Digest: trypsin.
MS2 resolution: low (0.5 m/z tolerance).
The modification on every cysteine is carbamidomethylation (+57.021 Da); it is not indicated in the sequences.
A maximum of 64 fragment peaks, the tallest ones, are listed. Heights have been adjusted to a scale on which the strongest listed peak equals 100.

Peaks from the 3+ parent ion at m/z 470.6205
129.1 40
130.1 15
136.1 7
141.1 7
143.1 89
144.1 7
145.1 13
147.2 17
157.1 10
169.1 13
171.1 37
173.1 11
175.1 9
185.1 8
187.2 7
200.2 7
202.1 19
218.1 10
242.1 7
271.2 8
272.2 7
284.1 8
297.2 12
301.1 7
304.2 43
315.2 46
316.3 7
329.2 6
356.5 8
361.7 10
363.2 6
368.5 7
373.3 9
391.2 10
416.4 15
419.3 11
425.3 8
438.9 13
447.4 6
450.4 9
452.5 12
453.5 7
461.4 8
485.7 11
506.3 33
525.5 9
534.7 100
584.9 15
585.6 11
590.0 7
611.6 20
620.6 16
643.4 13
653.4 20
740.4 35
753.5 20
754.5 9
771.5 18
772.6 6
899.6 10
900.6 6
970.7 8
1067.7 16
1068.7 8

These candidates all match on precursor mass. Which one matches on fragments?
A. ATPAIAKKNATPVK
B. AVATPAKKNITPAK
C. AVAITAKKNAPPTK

B, sequence AVATPAKKNITPAK. How many b and y ions does each candidate match? 8 for A, 16 for B and 6 for C.

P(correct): 0.99
Ions assigned: y1-H2O 129.1, a2 143.1, y1 147.2, b2 171.1, y2-H2O 200.2, y2 218.1, b3 242.1, y3-H2O 297.2, y3 315.2, y4 416.4, y8 2+ 450.4, y9 2+ 485.7, y10-H2O 2+ 525.5, y10 2+ 534.7, y11 2+ 584.9, y12-H2O 2+ 611.6, y12 2+ 620.6, y6 643.4, y7-H2O 753.5, y7-H2O isotope 754.5, y7 771.5, y7 isotope 772.6, y8 899.6, y8 isotope 900.6, y9 970.7, y10 1067.7, y10 isotope 1068.7